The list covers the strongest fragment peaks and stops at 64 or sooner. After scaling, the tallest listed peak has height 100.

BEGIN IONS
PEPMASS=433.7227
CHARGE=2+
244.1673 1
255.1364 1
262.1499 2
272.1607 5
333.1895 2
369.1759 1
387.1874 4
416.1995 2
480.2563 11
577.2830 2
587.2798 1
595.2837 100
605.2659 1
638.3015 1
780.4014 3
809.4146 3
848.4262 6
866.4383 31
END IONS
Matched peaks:
262.1499 → y2
333.1895 → y3
480.2563 → y4
595.2837 → y5
809.4146 → y6
272.1607 → b2
387.1874 → b3
255.1364 → b2-17
369.1759 → b3-18
587.2798 → b5-18
244.1673 → a2
866.4383 → p
Leading candidate: GK(+86.04)DFASR
Certainty: good
Chemical formula: C37H59N11O13; Calculated mass: 865.4294 Da; Explained intensity: 92%; Cleavages seen: 5 of 6; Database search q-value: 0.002; From protein: Dihydrolipoyl dehydrogenase, mitochondrial (Dld, O08749); Protein positions: 103-109; Protein's organism: Mus musculus; Measured neutral mass: 865.431 Da; Stretches of unproven order: S6-R7

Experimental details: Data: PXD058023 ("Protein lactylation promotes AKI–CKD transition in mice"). The sample material stems from Mus musculus. Sample conditions: material: kidney. The peptides come from proteins digested with trypsin. Instrument used: timsTOF Pro. Multiply charged fragments may be listed at their singly charged m/z, since the data were charge-deconvoluted.